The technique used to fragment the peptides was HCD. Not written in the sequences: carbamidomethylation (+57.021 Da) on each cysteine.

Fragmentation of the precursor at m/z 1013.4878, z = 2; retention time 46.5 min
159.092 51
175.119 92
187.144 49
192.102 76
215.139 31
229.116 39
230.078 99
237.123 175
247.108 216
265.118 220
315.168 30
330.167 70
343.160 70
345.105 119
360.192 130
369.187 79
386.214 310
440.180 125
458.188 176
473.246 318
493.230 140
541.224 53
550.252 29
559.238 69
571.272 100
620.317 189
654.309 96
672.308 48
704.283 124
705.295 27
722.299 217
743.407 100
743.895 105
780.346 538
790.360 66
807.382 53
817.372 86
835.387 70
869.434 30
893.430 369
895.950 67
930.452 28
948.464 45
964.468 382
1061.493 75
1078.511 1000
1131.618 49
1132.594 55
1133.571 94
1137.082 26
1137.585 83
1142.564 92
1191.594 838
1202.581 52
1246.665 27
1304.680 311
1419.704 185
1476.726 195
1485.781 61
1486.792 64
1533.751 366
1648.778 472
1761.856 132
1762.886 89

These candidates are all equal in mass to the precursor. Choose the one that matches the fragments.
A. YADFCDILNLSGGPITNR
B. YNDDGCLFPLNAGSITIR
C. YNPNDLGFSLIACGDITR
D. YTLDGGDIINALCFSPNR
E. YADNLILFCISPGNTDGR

Option D: YTLDGGDIINALCFSPNR.

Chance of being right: 0.99
Annotated peaks: 1078.511 is y9; 1191.594 is y10; 780.346 is y6; 1648.778 is y15; 964.468 is y8; 893.430 is y7; 1533.751 is y14; 473.246 is y4; 1304.680 is y11; 386.214 is y3; 265.118 is b2; 722.299 is b7; 247.108 is b2-H2O; 1476.726 is y13; 620.317 is y5; 1419.704 is y12; 237.123 is a2; 493.230 is b4; 1761.856 is y16; 360.192 is b3-H2O; 704.283 is b7-H2O; 345.105 is internal DGGD; 230.078 is internal DGG; 175.119 is y1; 817.372 is b8-H2O; 369.187 is y3-NH3; 1061.493 is y9-NH3; 330.167 is internal TLD; 835.387 is b8; 343.160 is internal LDGG; 187.144 is internal TL-CO; 948.464 is b9; 229.116 is internal LD; 215.139 is internal TL; 550.252 is b5; 930.452 is b9-H2O